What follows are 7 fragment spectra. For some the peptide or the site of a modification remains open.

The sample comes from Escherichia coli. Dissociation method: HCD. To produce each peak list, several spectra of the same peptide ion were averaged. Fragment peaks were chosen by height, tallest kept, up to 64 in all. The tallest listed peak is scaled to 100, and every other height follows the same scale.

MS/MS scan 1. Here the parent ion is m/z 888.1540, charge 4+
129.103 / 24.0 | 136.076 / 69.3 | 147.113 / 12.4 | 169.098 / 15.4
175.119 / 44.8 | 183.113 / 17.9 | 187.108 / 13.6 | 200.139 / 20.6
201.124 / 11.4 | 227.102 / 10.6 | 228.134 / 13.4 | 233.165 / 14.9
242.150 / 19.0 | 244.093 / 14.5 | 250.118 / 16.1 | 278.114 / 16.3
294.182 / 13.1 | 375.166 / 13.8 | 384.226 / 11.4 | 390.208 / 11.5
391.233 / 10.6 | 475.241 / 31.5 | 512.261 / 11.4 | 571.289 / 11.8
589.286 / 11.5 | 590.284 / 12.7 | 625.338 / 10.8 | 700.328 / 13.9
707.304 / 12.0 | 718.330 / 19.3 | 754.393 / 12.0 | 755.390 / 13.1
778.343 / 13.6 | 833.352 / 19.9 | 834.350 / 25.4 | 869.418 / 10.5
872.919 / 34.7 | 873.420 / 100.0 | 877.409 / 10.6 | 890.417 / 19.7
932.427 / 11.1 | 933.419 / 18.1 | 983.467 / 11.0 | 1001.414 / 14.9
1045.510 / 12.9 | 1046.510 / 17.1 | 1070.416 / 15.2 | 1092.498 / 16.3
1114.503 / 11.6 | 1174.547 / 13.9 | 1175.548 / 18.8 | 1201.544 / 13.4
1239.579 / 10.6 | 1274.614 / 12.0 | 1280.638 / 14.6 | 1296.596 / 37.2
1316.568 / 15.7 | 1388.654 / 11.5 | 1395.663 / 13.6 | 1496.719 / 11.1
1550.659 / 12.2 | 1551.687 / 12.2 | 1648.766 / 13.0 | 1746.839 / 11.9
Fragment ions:
* 175.119 = y(1)
* 475.241 = y(3)
* 589.286 = y(4)
* 718.330 = y(5)
* 833.352 = y(6)
* 932.427 = y(7)
* 1045.510 = y(8)
* 1174.547 = y(9)
* 1388.654 = y(11)
* 1551.687 = y(12)
* 1648.766 = y(13)
* 873.420 = y(14)^2
* 512.261 = b(4)
* 625.338 = b(5)
* 754.393 = b(6)
* 869.418 = b(7)
* 983.467 = b(8)
* 700.328 = y(5)-H2O
* 1395.663 = b(12)-H2O
* 233.165 = a(2)
* 244.093 = int(EN)
* 278.114 = int(GGY)
* 375.166 = int(GGYP)
* 136.076 = Y immonium
* 1175.548 = y(9) 13C
Best candidate: LFNHLEN[Deamidated]NQSQSNGGYPPYN[Deamidated]VELVDENHYR, favoured; or LFNHLENN[Deamidated]QSQSNGGYPPYN[Deamidated]VELVDENHYR, outside chance; or LFNHLENNQSQSN[Deamidated]GGYPPYN[Deamidated]VELVDENHYR, outside chance
The peaks do not settle the modification site.

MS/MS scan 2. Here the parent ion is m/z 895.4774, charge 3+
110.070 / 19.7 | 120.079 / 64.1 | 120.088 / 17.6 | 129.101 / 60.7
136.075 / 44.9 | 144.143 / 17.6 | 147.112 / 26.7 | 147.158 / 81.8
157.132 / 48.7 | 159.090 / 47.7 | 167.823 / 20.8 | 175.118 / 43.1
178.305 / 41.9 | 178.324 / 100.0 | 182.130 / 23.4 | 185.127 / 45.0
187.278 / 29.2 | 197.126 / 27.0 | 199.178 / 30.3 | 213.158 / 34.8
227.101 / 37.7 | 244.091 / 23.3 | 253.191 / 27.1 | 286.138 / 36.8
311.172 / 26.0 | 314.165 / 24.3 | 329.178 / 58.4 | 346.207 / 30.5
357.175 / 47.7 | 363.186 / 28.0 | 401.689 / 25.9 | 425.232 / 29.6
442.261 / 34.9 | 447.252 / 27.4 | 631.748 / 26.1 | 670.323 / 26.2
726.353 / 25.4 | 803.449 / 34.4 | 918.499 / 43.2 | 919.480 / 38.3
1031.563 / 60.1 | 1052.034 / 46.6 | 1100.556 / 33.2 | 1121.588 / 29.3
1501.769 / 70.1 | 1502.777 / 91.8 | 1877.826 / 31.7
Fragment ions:
* 147.112 = y(1)
* 346.207 = y(4)
* 447.252 = y(5)
* 803.449 = y(9)
* 1031.563 = y(11)
* 1501.769 = y(15)
* 185.127 = b(2)
* 357.175 = b(4)
* 129.101 = y(1)-H2O
* 329.178 = y(4)-NH3
* 157.132 = a(2)
* 244.091 = int(ADG)
* 286.138 = int(DGL)
* 1502.777 = y(15) 13C
Best candidate: LADGLIDASAQKPEMIIDAATLTGAAK, probable

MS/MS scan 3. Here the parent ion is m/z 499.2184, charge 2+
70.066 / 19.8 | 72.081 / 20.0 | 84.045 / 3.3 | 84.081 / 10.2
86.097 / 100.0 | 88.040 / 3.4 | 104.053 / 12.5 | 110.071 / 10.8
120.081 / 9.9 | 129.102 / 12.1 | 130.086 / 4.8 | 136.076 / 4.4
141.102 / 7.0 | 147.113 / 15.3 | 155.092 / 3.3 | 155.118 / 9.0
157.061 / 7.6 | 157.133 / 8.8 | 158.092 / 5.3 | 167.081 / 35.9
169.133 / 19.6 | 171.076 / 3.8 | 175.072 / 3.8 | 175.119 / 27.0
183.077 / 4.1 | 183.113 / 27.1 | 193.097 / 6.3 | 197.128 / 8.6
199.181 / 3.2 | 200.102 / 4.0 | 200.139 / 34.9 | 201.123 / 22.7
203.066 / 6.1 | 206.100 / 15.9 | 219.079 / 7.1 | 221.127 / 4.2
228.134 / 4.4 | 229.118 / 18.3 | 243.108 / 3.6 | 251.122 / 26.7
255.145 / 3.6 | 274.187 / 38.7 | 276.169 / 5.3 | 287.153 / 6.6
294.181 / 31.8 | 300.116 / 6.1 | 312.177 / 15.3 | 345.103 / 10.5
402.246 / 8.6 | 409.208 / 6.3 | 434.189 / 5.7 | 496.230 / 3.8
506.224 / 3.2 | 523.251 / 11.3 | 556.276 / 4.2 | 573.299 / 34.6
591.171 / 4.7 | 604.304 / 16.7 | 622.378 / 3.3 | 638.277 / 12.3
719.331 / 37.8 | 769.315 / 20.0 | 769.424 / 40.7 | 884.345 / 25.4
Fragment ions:
* 147.113 = y(1)
* 294.181 = y(2)
* 409.208 = y(3)
* 523.251 = y(4)
* 638.277 = y(5)
* 769.315 = y(6)
* 884.345 = y(7)
* 229.118 = b(2)
* 129.102 = y(1)-H2O
* 130.086 = y(1)-NH3
* 276.169 = y(2)-H2O
* 506.224 = y(4)-NH3
* 201.123 = a(2)
* 345.103 = int(DND)
* 84.081 = K-NH3 immonium
* 86.097 = L/I immonium
* 88.040 = D immonium
* 104.053 = M immonium
* 120.081 = F immonium
Best candidate: LDMDNDFK, secure

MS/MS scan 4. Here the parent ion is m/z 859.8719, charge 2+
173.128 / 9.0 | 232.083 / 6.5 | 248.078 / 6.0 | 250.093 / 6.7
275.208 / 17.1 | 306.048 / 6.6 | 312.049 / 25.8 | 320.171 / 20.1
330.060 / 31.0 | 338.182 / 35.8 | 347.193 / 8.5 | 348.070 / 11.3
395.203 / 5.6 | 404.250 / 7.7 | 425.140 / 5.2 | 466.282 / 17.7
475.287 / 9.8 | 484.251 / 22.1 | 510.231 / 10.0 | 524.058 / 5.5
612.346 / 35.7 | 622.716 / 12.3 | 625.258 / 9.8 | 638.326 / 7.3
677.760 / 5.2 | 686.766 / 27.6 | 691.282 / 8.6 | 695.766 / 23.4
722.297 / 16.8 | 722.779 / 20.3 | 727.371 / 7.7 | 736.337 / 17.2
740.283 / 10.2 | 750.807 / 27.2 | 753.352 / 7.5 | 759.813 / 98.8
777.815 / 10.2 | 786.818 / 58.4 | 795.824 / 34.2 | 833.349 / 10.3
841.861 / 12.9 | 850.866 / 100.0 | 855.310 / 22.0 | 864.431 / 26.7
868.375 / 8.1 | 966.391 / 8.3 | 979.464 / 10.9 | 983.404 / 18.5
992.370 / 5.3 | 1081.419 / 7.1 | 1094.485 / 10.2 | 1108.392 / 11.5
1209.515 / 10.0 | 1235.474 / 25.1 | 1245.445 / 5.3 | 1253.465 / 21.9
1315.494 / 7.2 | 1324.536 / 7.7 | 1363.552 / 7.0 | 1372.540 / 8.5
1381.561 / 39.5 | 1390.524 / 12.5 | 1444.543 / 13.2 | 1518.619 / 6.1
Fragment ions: none
Best candidate: no reliable match

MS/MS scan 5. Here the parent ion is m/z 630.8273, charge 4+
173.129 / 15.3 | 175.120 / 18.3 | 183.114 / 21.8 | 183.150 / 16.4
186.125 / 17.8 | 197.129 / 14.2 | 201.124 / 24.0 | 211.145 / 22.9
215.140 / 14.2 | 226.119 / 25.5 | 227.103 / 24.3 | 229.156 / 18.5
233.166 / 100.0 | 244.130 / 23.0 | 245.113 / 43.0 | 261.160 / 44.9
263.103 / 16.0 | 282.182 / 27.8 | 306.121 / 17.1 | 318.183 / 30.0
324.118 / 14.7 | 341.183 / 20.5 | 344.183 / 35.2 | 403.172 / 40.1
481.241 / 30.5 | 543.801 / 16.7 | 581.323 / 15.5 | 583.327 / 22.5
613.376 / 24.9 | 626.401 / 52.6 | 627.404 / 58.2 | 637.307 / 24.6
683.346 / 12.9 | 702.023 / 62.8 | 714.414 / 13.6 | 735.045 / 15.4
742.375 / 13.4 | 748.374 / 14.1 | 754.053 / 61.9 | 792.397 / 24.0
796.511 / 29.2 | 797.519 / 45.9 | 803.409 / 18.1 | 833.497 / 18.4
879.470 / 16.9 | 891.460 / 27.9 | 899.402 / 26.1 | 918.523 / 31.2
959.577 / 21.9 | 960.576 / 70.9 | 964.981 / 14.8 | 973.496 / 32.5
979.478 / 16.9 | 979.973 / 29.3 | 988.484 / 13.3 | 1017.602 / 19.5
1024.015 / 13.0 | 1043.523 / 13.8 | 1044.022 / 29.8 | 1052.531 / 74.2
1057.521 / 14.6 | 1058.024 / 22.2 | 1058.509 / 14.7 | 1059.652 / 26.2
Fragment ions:
* 543.801 = y(9)^2
* 879.470 = y(15)^2
* 973.496 = y(17)^2
* 1024.015 = y(18)^2
* 1052.531 = y(19)^2
* 702.023 = y(19)^3
* 735.045 = y(20)^3
* 261.160 = b(2)
* 318.183 = b(3)
* 754.053 = b(21)^3
* 244.130 = y(2)-NH3
* 1043.523 = y(19)-H2O^2
* 1044.022 = y(19)-NH3^2
* 964.981 = b(18)-H2O^2
* 233.166 = a(2)
Best candidate: LFGVGTGMGLRTEDNELREALNK, probable

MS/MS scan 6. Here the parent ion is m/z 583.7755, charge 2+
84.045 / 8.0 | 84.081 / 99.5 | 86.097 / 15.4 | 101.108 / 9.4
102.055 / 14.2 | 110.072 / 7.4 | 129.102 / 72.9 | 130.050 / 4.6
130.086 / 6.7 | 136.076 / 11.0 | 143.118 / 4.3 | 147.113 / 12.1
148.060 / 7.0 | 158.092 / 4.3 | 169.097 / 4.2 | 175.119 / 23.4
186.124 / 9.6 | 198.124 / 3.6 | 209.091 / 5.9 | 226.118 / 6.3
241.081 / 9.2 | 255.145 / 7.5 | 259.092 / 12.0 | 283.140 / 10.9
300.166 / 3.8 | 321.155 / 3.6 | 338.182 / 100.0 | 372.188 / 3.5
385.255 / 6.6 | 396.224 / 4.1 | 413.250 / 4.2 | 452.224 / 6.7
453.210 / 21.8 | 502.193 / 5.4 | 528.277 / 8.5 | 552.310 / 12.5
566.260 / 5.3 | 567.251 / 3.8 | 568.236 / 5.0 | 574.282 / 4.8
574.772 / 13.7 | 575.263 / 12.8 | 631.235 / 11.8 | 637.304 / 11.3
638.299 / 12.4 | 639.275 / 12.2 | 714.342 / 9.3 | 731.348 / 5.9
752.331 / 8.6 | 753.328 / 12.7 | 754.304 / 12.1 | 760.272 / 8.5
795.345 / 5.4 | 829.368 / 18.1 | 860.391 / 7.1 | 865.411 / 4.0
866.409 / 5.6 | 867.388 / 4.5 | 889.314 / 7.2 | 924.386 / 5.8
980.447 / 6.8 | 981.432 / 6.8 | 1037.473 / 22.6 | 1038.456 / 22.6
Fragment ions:
* 175.119 = y(1)
* 338.182 = y(2)
* 453.210 = y(3)
* 568.236 = y(4)
* 639.275 = y(5)
* 754.304 = y(6)
* 867.388 = y(7)
* 981.432 = y(8)
* 1038.456 = y(9)
* 186.124 = b(2)
* 300.166 = b(3)
* 413.250 = b(4)
* 528.277 = b(5)
* 714.342 = b(7)
* 829.368 = b(8)
* 158.092 = y(1)-NH3
* 321.155 = y(2)-NH3
* 169.097 = b(2)-NH3
* 283.140 = b(3)-NH3
* 396.224 = b(4)-NH3
* 101.108 = a(1)
* 385.255 = a(4)
* 574.772 = precursor-H2O^2
* 575.263 = precursor-NH3^2
* 84.081 = K-NH3 immonium
* 86.097 = L/I immonium
* 136.076 = Y immonium
Best candidate: KGNLDAN[Deamidated]N[Deamidated]YR, secure

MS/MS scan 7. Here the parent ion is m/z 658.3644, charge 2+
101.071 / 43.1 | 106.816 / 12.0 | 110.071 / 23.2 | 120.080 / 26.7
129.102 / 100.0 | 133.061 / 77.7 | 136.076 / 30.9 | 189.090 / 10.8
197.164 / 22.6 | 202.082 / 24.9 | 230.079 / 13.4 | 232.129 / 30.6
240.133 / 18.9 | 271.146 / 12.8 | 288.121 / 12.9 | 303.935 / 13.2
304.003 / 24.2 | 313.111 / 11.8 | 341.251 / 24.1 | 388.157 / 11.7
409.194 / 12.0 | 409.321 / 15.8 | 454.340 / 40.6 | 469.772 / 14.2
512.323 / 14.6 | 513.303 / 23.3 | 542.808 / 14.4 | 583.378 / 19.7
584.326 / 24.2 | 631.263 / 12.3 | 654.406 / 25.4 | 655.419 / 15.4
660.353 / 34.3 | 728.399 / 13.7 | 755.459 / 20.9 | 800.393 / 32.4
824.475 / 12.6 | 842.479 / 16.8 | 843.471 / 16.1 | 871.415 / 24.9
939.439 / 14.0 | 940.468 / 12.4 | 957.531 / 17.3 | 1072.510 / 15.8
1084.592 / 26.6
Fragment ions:
* 133.061 = y(1)
* 232.129 = y(2)
* 341.251 = b(3)
* 454.340 = b(4)
* 583.378 = b(5)
* 654.406 = b(6)
* 755.459 = b(7)
* 842.479 = b(8)
* 1084.592 = b(10)
* 542.808 = b(10)^2
* 824.475 = b(8)-H2O
* 469.772 = b(9)-H2O^2
* 101.071 = Q immonium
* 655.419 = b(6) 13C
* 843.471 = b(8) 13C
Best candidate: KVLIEATSNQVN, secure